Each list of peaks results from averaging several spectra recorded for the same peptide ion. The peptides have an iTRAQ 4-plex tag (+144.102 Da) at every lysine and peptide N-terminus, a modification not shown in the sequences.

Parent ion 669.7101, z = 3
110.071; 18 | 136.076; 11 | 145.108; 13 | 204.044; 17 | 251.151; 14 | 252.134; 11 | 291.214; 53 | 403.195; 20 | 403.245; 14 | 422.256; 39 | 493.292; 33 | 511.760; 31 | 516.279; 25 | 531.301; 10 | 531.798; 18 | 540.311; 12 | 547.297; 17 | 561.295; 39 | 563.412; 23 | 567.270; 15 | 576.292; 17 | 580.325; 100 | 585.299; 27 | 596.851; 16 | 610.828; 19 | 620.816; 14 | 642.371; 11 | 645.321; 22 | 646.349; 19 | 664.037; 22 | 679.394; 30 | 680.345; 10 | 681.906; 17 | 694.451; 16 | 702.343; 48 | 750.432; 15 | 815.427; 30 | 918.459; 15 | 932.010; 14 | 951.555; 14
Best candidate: EELEGLIQEQMKK - secure, 99%
PTMs: only the fixed ones
Molecular formula: C79[13C]9H151N20[15N]3O27S
Calculated monoisotopic mass: 2006.1083 Da
Cleavages seen: 10 of 12
Peak annotations: cleaved tag (145.108) | y1 (291.214) | b2 (403.195) | y4-17^2+ (403.245) | b3 (516.279) | y6-18^2+ (531.301) | y6-17^2+ (531.798) | y6^2+ (540.311) | y2 (563.412) | y7^2+ (596.851) | b4 (645.321) | p-17^3+ (664.037) | y9^2+ (681.906) | y3 (694.451) | b5 (702.343) | b6 (815.427) | y5 (951.555)

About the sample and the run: The specimen is from Plasmodium falciparum. Fragmentation mode: HCD.